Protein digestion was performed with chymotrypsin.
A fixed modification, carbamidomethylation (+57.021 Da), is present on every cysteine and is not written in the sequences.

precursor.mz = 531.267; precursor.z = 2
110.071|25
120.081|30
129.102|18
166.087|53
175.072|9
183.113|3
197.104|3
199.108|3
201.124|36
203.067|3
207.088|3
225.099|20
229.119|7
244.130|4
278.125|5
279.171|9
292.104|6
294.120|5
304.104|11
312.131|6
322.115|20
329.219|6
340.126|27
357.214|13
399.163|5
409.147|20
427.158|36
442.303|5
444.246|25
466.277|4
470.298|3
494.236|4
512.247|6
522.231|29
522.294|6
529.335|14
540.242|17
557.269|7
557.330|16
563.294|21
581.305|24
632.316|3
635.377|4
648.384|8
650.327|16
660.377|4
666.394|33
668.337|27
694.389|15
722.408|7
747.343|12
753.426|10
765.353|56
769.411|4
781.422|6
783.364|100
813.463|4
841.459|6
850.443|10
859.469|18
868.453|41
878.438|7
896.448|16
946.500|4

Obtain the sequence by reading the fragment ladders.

The precursor ion (m/z 531.267, charge 2+) has a neutral mass of 1060.519 Da.

y ions: C-terminus first, starting mass water plus a proton (19.018):
y1 166.087: +147.069 = F
y2 279.171: +113.084 = L/I
y4 522.294: +243.123 = a gap (could be D + K, or R + S, in either order)
y5 635.377: +113.083 = L/I
y6 722.408: +87.031 = S
y7 859.469: +137.061 = H
y8 946.500: +87.031 = S
The gap from the last y ion to the whole peptide (MH+) is 115.03, which corresponds to D

b ladder (N-terminus first), start = proton (1.007):
b2 203.067: +202.060 = a gap (could be A + M, or D + S, in either order)
b3 340.126: +137.059 = H
b4 427.158: +87.032 = S
b5 540.242: +113.084 = L/I
b6 668.337: +128.095 = K
b7 783.364: +115.027 = D
b8 896.448: +113.084 = L/I
How far from the last b ion to MH+ minus water? 147.07 = F

The assignment is DSHSLKDIF, and calculation gives its mass as 1060.519 Da. The steps do not tell L from I, so the letters chosen there are not shown by the ladders.

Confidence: confident
Fragment annotation: {"110.071": "imm H", "120.081": "imm F", "166.087": "y1", "175.072": "a2", "183.113": "int SL-H2O", "197.104": "int SH-CO", "201.124": "int SL", "203.067": "b2", "207.088": "int SH-H2O", "225.099": "int SH", "229.119": "int DI", "244.130": "int KD", "279.171": "y2", "312.131": "a3", "322.115": "b3-H2O", "329.219": "int SLK", "340.126": "b3", "357.214": "int LKD", "399.163": "a4", "409.147": "b4-H2O", "427.158": "b4", "444.246": "int SLKD", "466.277": "int HSLK", "470.298": "int LKDI", "512.247": "a5", "522.231": "b5-H2O", "522.294": "y4", "540.242": "b5", "635.377": "y5", "650.327": "b6-H2O", "668.337": "b6", "722.408": "y6", "765.353": "b7-H2O", "783.364": "b7", "841.459": "y7-H2O", "859.469": "y7", "868.453": "a8", "878.438": "b8-H2O", "896.448": "b8", "946.500": "y8"}